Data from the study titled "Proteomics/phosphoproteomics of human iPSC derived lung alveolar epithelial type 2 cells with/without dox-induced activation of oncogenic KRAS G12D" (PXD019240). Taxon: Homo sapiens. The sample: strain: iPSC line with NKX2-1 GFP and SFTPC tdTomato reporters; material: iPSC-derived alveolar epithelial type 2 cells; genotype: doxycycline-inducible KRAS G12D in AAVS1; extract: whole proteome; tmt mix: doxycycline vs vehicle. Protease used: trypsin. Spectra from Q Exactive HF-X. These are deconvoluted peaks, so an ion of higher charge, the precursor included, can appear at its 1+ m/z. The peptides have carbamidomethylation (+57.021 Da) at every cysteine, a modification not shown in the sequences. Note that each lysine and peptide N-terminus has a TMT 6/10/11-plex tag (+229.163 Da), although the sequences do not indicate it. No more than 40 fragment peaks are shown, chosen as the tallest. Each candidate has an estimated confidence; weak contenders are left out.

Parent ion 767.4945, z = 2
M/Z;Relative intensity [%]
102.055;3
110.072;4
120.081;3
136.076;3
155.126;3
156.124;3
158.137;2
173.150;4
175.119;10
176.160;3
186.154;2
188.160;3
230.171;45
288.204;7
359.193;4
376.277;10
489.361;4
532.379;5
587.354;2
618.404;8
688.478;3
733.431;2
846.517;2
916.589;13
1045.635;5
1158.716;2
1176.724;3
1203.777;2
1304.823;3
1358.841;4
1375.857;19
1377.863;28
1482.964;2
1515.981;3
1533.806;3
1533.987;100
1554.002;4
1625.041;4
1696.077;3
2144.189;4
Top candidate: TKLDELK - confident
Molecular formula: C61[13C]12H127N12[15N]3O19 | Order not shown by the fragments: none
Assigned peaks:
376.277  y1+
489.361  y2+
618.404  y3+
733.431  y4+
846.517  y5+
1203.777  y6+
688.478  b2+
916.589  b4+
1045.635  b5+
1158.716  b6+
1533.987  precursor+
102.055  imm. E
230.171  whole tag